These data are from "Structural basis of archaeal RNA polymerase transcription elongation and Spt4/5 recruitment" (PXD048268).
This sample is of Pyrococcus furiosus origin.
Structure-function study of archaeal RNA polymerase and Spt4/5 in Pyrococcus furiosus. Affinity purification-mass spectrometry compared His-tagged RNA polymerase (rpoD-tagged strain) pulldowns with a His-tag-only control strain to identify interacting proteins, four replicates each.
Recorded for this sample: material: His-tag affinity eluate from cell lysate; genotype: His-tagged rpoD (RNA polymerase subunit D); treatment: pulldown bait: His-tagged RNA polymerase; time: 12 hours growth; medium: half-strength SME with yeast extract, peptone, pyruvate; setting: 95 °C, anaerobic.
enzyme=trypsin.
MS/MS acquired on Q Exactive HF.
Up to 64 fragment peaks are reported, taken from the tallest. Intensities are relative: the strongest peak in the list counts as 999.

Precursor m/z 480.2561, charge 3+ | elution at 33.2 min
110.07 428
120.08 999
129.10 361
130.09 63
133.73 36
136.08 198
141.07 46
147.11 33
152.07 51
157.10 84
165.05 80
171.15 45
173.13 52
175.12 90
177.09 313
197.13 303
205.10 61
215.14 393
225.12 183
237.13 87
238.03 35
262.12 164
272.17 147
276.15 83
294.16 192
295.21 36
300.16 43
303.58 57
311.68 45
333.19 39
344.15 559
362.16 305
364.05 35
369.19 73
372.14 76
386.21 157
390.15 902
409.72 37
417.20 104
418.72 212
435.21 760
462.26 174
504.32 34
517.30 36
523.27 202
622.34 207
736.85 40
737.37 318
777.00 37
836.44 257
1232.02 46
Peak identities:
  110.07 Imm-H
  120.08 Imm-F
  129.10 internal GV-CO
  157.10 internal GV
  175.12 y1
  205.10 internal GF
  215.14 a2
  225.12 b2-H2O
  237.13 internal VH
  272.17 y2
  300.16 b3
  311.68 y5++
  369.19 y6++
  386.21 y3
  409.72 y7-H2O++
  418.72 y7++
  523.27 y4
  622.34 y5
  737.37 y6
  836.44 y7
Possible identities:
1) ELGFGVVDVHNPR 90%
PTMs: none
Theoretical neutral mass: 1437.7365 Da
Precursor error: +6.9 ppm
Matched intensity: 47%
Protein: Methionine synthase (metE, Q8TH63)